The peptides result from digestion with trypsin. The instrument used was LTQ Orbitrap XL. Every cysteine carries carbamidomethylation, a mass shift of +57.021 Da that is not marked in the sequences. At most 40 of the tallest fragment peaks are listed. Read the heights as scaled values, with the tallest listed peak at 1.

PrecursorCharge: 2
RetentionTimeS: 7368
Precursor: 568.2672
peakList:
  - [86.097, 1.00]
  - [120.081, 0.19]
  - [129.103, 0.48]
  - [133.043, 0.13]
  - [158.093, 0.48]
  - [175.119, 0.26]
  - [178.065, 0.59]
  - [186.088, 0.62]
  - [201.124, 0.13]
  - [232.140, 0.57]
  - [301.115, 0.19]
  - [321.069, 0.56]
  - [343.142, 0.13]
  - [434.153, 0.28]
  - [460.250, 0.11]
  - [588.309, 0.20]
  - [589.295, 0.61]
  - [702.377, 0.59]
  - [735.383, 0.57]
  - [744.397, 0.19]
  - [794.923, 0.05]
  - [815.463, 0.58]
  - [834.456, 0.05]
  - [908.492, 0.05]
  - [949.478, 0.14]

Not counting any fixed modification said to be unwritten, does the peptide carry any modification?
No, there is none to report.

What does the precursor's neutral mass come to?
Taking the proton mass 1.00728 off the m/z and then multiplying by 2 gives 1134.520 Da.

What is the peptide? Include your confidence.
1. CCLIELDGR: 99%

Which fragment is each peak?
imm(L/I) 86.097; a1 133.043; y1-NH3 158.093; y1 175.119; y2 232.140; b2 321.069; b3 434.153; y4 460.250; y5 589.295; y6 702.377; y7 815.463
Looks chimeric with: NADVFGNLER (2+), giving b2 186.088; b3 301.115; y5 588.309; y6 735.383; y8 949.478